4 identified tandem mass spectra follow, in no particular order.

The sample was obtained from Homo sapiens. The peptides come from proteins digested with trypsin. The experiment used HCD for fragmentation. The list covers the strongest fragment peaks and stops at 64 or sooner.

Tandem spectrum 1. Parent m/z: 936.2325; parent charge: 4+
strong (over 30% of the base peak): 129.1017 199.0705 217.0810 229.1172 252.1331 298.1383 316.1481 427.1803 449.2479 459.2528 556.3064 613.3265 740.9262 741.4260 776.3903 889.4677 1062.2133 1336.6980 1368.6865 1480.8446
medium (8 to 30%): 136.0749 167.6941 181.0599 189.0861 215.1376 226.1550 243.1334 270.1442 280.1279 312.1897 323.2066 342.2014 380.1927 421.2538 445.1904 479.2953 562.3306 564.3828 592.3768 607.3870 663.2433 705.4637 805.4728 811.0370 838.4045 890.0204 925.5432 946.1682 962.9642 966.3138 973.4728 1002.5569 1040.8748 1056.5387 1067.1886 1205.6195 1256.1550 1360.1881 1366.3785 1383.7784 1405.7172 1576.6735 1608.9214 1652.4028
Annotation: y5+ (459.25) | y6+ +P (556.31) | y7+ +G (613.33) | y8+ +Y (776.39) | y9+ +L (889.47) | y10+ +I (1002.56) | y14+ (1383.78) | y15+ +P (1480.84) | y15++ (740.93) | y18++ +GIK (890.02) | y25++ (1368.69) | y29+++ (1062.21) | b2+ +ES (217.08) | b3+ +V (316.15) | b4+ +E (445.19) | y1-H2O+ (129.10) | y6-NH3++ (270.14) | y25-CH4SO++ (1336.70) | y25-NH3++ (1360.19) | b2-H2O+ (199.07) | b3-H2O+ (298.14) | b4-H2O+ (427.18) | a2+ (189.09) | int(LT) (215.14) | int(KP) (226.16) | int(VE) (229.12) | int(EL) (243.13) | int(GPP) (252.13) | int(PLT) (312.19) | int(KPP) (323.21) | int(VEL) (342.20) | int(PLTH) (449.25) | int(PPKGV) (479.30) | int(PPKGVI) (592.38) | Y immonium (136.07) | y15++ isotope (741.43)
Peptide call: ESVELPLTHPEYYEEM(ox)GIKPPKGVILYGPPGTGK
Conf.: 0.90
Molecular formula: C172H265N39O52S | From protein: 26S proteasome regulatory subunit 4 (PSMC1, P62191) | Organism: Homo sapiens | Measured neutral mass: 3740.901 Da

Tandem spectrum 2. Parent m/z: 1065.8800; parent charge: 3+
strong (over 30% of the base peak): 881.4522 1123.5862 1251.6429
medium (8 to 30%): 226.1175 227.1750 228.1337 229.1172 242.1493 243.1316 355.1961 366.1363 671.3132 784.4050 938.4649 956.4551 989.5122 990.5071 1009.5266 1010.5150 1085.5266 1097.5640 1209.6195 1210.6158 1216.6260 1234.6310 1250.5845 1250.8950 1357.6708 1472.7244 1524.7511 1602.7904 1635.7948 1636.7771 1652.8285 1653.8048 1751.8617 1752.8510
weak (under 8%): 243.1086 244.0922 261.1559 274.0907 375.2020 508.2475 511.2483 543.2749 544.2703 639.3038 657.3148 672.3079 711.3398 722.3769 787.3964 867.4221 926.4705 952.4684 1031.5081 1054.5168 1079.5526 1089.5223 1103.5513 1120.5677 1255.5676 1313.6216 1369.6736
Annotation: y4+ (508.25) | y5+ +Y (671.31) | y6+ +L (784.41) | y7+ +P (881.45) | y8+ +K (1009.53) | y9+ +N (1123.59) | y10+ +Q (1251.64) | y12+ +C(cam)I (1524.75) | y13+ +Q(deam) (1653.80) | y14+ +V (1752.85) | y16++ +NL (990.51) | y18++ +FL (1120.57) | b2+ +EV (229.12) | b9+ (956.46) | b10+ +F (1103.55) | b11+ +L (1216.63) | b13++ +NL (722.38) | y10-NH3+ (1234.63) | y13-H2O+ (1635.79) | y13-NH3+ (1636.78) | b5-H2O+ (511.25) | b8-H2O+ (867.42) | b9-H2O+ (938.46) | b10-H2O+ (1085.53) | b10-H2O++ (543.27) | b12-NH3+ (1313.62) | b12-NH3++ (657.31) | int(LN) (228.13) | int(IQ) (242.15) | int(QN) (243.11) | int(LE) (243.13) | int(EN) (244.09) | int(FLN) (375.20)
Peptide call: EVKGDLENAFLNLVQ(deam)C(cam)IQNKPLYFADR
Conf.: 0.85
Lower-ranked matches: EVKGDLENAFLN(deam)LVQC(cam)IQNKPLYFADR, 0.05
Molecular formula: C143H223N37O44S | From protein: Annexin A2 (ANXA2, P07355) | Organism: Homo sapiens | Measured neutral mass: 3194.618 Da

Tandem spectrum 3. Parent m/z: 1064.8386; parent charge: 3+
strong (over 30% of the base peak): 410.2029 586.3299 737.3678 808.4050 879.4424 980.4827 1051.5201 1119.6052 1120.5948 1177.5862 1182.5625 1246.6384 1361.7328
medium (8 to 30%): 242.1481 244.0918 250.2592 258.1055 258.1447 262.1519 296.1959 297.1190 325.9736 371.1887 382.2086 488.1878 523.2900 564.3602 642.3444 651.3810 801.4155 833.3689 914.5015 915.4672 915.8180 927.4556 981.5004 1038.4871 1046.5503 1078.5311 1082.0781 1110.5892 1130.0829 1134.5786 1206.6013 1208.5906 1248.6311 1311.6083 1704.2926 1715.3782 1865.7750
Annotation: y7+ (737.37) | y8+ +A (808.41) | y9+ +A (879.44) | y10+ +T (980.48) | y11+ +A (1051.52) | y12+ +M (1182.56) | y13+ +E (1311.61) | y2-H2O+ (258.14) | b3-H2O+ (382.21)
Peptide call: (carb)-DIKEKLC(cam)YVALDFENEMATAASSSSLEK
Conf.: 0.90
Molecular formula: C136H218N34O50S2 | Measured neutral mass: 3191.494 Da

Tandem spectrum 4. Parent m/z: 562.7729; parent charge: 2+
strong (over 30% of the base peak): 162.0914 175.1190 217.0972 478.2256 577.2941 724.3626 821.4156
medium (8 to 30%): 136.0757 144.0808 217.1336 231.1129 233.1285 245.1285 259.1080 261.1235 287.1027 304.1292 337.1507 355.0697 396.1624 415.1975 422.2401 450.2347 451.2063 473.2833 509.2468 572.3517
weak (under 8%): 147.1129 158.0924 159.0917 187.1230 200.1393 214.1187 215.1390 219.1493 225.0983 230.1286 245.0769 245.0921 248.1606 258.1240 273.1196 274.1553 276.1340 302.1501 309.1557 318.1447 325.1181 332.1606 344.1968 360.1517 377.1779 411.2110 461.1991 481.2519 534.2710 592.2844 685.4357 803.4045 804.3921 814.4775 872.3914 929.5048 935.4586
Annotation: y1+ +R (175.12) | y3+ +SD (377.18) | y4+ +T (478.23) | y5+ +V (577.29) | y6+ +F (724.36) | y7+ +P (821.42) | y7++ (411.21) | y8+ +N (935.46) | b2+ +(ac)-FN (304.13) | y1-NH3+ (158.09) | y2-NH3+ (273.12) | y3-NH3+ (360.15) | y4-NH3+ (461.20) | y7-H2O+ (803.40) | y7-NH3+ (804.39) | b2-NH3+ (287.10) | a1+ (162.09) | a2+ (276.13) | int(PF-CO) (217.13) | int(PF) (245.13) | int(PFV) (344.20)
Peptide call: (ac)-FNPFVTSDR
Conf.: 0.99
Molecular formula: C51H73N13O16 | Measured neutral mass: 1123.531 Da